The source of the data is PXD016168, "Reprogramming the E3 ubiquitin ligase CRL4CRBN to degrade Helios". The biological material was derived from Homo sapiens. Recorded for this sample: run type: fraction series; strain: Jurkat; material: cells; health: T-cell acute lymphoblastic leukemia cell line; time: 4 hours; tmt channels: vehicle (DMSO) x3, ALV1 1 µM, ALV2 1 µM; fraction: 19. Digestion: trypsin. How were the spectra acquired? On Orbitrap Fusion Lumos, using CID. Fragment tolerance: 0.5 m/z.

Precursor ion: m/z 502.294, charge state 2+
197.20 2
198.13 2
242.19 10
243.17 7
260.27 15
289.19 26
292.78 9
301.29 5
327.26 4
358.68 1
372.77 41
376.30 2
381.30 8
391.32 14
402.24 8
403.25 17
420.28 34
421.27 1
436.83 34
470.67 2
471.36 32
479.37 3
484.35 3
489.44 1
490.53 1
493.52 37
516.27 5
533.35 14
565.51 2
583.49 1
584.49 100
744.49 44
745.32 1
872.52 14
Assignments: y2 (260.27); y3 (420.28); y4 (533.35); b1 (301.29); b3 (471.36); b4 (584.49); b5 (744.49); b6 (872.52); y2-H2O (242.19); y3-H2O (402.24); y3-NH3 (403.25); y4-NH3 (516.27); p-H2O++ (493.52); y3 isotope (421.27); b5 isotope (745.32)
Rank 1: [+229.1629]-AGIIC[+57.0215]QL (confident, 99%)
Modified residues: a TMT 6/10/11-plex tag on the N-terminus and carbamidomethylation on C5 | Theoretical neutral mass: 1002.5735 Da | Share of listed intensity explained: 68% | Cleavages seen: 5 of 6 | From protein: DNA replication licensing factor MCM4 (MCM4, P33991) | Protein positions: 601-607 | Protein's organism: Homo sapiens | Precursor neutral mass: 1002.573 Da | Specificity: one end was not made by the enzyme